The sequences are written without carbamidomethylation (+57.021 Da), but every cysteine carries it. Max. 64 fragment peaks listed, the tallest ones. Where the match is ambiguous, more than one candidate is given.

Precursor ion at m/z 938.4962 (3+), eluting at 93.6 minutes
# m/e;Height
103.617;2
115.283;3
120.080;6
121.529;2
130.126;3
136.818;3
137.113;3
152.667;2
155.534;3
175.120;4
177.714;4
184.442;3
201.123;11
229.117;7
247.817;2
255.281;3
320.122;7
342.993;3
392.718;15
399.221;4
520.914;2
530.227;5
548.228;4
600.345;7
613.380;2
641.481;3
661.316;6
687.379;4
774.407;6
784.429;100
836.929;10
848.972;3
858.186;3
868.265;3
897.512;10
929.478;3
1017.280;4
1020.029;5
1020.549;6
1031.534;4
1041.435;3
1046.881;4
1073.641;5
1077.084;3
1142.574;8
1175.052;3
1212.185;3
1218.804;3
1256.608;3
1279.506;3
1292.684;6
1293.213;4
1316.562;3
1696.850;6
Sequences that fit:
- EVFGDLLLTKPTEASADQLPSPSQLR isolated at M+1	highly likely
Elemental formula: C124H202N32O42
Calculated mass: 2811.4654 Da
Matched intensity: 66%
Bond coverage: 11 of 25
Protein: 1-phosphatidylinositol 4,5-bisphosphate phosphodiesterase gamma-2 (PLCG2, P16885)
Observed mass: 2812.467 Da (M+1 peak)
Order not fixed by the main ion series: E1-V2, F3-D5, L8-K10, P11-A16, D17-Q18, P22-L25
Marked peaks: 175.12 y1 +R, 600.35 y5, 687.38 y6 +S, 784.43 y7 +P, 392.72 y7^2+, 897.51 y8 +L, 1696.85 y16, 1020.03 y19^2+ +LTK, 1292.68 y24^2+, 229.12 b2 +EV, 548.23 b5 +FGD, 661.32 b6 +L, 774.41 b7 +L, 836.93 b16^2+, 530.23 b5-H2O, 201.12 a2, 320.12 int. FGD, 399.22 int. GDLL, 120.08 imm. F

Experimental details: Material from Homo sapiens was analysed. The peptides come from proteins digested with trypsin. Fragmentation used: HCD.